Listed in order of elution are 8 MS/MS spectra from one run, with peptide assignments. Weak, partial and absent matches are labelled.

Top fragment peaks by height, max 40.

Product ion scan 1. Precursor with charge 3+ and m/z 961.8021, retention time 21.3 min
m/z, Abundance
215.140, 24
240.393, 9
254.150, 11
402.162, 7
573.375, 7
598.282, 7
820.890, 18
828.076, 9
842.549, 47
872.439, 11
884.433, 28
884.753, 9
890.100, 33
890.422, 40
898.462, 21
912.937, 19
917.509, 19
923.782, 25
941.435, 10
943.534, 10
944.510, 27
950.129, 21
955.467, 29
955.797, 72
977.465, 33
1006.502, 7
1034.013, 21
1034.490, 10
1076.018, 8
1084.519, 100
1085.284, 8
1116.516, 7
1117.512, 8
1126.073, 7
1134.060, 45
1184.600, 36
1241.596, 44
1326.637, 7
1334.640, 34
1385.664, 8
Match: LTGENTVTIEGKHEEKEDEHGQVFR picked at isotope +1
Reliability: 0.90
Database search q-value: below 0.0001; Residues whose order the peaks leave open: G3-E4, K12-K16, E17-D18, E19-R25
Peak assignments: {"215.14": "b2", "254.15": "b3-H2O", "402.16": "internal TGEN", "598.28": "b6-H2O", "872.44": "y7", "884.43": "y14^2", "890.10": "y23^3", "912.94": "y15^2", "923.78": "y24^3", "955.47": "precursor-H2O^3", "955.80": "precursor-NH3^3", "977.47": "y16^2", "1034.01": "y17^2", "1076.02": "y18-NH3^2", "1084.52": "y18^2", "1116.52": "y9", "1117.51": "y9 M+1", "1134.06": "y19^2", "1184.60": "y20^2", "1241.60": "y21^2", "1334.64": "y23^2"}

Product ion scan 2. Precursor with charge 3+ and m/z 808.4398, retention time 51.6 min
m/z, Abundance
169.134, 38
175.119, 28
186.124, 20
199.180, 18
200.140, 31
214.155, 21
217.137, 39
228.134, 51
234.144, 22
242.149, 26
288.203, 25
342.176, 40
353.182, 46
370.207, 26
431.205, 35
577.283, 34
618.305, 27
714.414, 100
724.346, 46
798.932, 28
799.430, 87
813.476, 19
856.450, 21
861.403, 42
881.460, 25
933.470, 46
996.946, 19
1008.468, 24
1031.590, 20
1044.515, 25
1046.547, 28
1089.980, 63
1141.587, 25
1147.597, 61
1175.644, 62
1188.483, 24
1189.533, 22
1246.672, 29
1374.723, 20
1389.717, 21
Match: none found

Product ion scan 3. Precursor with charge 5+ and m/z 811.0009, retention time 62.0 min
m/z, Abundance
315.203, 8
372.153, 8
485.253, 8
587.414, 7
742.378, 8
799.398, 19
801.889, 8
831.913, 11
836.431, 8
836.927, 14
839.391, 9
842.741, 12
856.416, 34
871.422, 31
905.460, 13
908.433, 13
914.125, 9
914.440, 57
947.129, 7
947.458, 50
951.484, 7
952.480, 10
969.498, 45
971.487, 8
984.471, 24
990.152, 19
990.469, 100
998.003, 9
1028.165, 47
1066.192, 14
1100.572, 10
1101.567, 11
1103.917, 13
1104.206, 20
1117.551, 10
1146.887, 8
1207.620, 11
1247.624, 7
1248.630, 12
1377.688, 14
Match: VAVGANTENLIEVESEYTHANHPRPDGFGEN(deam)DLTLLK
Reliability: 0.80
Peak assignments: {"587.41": "y5", "742.38": "b8", "799.40": "y21^3", "836.93": "y15^2", "839.39": "b9-NH3", "856.42": "b9", "871.42": "y23^3", "905.46": "y16^2", "914.44": "y24^3", "947.46": "y25^3", "951.48": "b10-H2O", "952.48": "b10-NH3", "969.50": "b10", "990.47": "y26^3", "998.00": "y18^2", "1028.17": "y27^3", "1146.89": "y30^3", "1207.62": "y11"}

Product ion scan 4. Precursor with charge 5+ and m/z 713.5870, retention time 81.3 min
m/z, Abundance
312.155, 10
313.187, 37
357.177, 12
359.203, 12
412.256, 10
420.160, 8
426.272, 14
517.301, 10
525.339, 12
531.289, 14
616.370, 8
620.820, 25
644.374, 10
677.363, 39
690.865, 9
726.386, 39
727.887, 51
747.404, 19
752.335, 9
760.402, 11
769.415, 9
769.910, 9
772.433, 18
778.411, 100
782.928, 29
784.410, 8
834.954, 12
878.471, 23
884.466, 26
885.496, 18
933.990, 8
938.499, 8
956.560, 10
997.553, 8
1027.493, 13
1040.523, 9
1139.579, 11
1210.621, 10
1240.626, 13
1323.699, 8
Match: IQALVQQGYLHEAILESLTTLDQLHMVEQIK picked at isotope +2
Reliability: 0.99
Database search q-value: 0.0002; Residues whose order the peaks leave open: I1-A3, Q6-E12, L15-E16, D22-Q23, E28-K31
Peak assignments: {"313.19": "b3", "357.18": "internal LDQ", "412.26": "internal QALV", "426.27": "b4", "517.30": "y4", "525.34": "b5", "616.37": "y5", "620.82": "y10^2", "677.36": "y11^2", "690.87": "b12^2", "726.39": "b13^2", "727.89": "y12^2", "747.40": "y6", "778.41": "y13^2", "782.93": "b14^2", "834.95": "y14^2", "878.47": "y15^2", "884.47": "y7", "933.99": "y16-H2O^2", "938.50": "b17-H2O^2", "997.55": "y8", "1240.63": "y10"}

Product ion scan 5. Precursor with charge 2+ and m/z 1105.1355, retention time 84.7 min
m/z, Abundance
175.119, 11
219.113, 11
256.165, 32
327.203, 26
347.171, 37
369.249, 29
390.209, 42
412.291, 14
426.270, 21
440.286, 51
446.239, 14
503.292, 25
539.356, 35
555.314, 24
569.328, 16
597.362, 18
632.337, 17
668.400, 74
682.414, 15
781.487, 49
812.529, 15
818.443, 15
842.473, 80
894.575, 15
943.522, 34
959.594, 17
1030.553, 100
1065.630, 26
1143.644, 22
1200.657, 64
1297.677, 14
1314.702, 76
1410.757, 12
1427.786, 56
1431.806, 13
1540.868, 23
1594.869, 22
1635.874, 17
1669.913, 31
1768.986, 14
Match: AALLAVEILNGISTPIEITNR picked at isotope +1
Reliability: 0.99
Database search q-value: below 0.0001; Residues whose order the peaks leave open: A1-L3, P15-I16, T19-N20
Peak assignments: {"175.12": "y1", "256.17": "b3", "369.25": "b4", "390.21": "y3", "412.29": "a5", "440.29": "b5", "503.29": "y4", "539.36": "b6", "632.34": "y5", "668.40": "b7", "781.49": "b8", "842.47": "y7", "943.52": "y8", "1030.55": "y9", "1065.63": "b11", "1143.64": "y10", "1200.66": "y11", "1297.68": "y12-NH3", "1314.70": "y12", "1410.76": "y13-NH3", "1427.79": "y13", "1540.87": "y14", "1669.91": "y15", "1768.99": "y16"}

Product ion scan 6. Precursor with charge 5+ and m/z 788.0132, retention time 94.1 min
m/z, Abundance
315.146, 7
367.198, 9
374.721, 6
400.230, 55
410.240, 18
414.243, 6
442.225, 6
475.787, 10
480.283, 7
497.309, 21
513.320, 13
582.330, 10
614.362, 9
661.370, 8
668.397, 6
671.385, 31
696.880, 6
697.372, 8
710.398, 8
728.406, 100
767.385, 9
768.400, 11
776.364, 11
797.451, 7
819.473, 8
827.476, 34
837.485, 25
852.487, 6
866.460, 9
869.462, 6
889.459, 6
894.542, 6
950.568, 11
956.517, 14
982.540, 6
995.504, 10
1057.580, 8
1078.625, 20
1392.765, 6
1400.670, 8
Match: QVVGLPATAIQWGAIGDVGLILETMGGNDTEVGGTLPQR picked at isotope +2
Reliability: 0.85
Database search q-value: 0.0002; Residues whose order the peaks leave open: Q1-L5, P6-A9, W12-A14, I15-M25, G26-T30, P37-R39
Peak assignments: {"315.15": "internal QW", "367.20": "b4-NH3", "400.23": "y3", "414.24": "y8^2", "480.28": "b5-NH3", "497.31": "b5", "513.32": "y4", "614.36": "y5", "671.39": "y6", "710.40": "y7-H2O", "728.41": "y7", "819.47": "b9-H2O", "827.48": "y8", "837.49": "b9", "950.57": "b10", "956.52": "y9", "1078.63": "b11", "1392.77": "b14", "1400.67": "y14"}

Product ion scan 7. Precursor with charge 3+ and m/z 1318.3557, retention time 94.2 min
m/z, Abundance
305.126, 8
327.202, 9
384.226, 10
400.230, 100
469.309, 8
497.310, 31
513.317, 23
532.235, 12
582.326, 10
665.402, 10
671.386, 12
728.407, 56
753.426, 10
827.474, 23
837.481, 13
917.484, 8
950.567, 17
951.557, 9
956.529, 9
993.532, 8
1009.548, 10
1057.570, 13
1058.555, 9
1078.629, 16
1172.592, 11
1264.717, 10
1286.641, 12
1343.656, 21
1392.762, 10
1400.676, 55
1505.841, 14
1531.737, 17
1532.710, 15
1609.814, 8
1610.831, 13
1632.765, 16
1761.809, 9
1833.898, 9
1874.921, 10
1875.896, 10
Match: QVVGLPATAIQWGAIGDVGLILETM(ox)GGNDTEVGGTLPQR picked at isotope +3
Reliability: 0.85
Alternatives: QVVGLPATAIQW(ox)GAIGDVGLILETMGGNDTEVGGTLPQR picked at isotope +3 0.15
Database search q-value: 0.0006; Residues whose order the peaks leave open: Q1-V3, P6-A7, T8-A9, G13-A14, G16-M25, G34-T35, P37-R39
Peak assignments, taking the likeliest candidate: {"327.20": "b3", "384.23": "b4", "400.23": "y3", "497.31": "b5", "513.32": "y4", "582.33": "internal PATAIQ", "665.40": "b7", "671.39": "y6", "728.41": "y7", "827.47": "y8", "837.48": "b9", "950.57": "b10", "956.53": "y9", "1057.57": "y10", "1078.63": "b11", "1172.59": "y11", "1264.72": "b12", "1286.64": "y12", "1343.66": "y13", "1392.76": "b14", "1400.68": "y14", "1505.84": "b15"}

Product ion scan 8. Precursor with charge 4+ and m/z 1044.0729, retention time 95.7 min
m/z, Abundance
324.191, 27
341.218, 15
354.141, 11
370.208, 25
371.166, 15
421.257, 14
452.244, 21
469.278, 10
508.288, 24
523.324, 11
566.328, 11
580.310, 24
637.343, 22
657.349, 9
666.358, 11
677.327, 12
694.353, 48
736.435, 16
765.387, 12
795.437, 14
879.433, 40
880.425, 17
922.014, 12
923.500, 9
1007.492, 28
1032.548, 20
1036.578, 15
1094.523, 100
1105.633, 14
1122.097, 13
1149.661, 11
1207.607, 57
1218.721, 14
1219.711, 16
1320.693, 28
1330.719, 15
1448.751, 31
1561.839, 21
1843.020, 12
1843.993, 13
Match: QVIQQNPQLLNAVLQQIGQTNPALLQLISQNQESFVR picked at isotope +2
Reliability: 0.80
Peak assignments: {"324.19": "b3-NH3", "341.22": "b3", "370.21": "internal IQQ", "371.17": "internal QQN", "421.26": "y3", "469.28": "b4", "508.29": "y4", "523.32": "internal PALLQ", "566.33": "internal PQLLN", "580.31": "b5-NH3", "694.35": "b6-NH3", "765.39": "y6", "879.43": "y7", "922.01": "y16^2", "1007.49": "y8", "1032.55": "b9-NH3", "1094.52": "y9", "1122.10": "y20^2", "1207.61": "y10", "1320.69": "y11", "1330.72": "b12-NH3", "1448.75": "y12", "1561.84": "y13", "1843.02": "y16"}

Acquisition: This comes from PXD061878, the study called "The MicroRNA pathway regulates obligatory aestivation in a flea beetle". organism=Psylliodes chrysocephalus. Conditions of this sample: material: whole body, adult females (pool of 4). Proteins were digested with trypsin. Mass spectrometer: Q Exactive. Fragmentation method: HCD.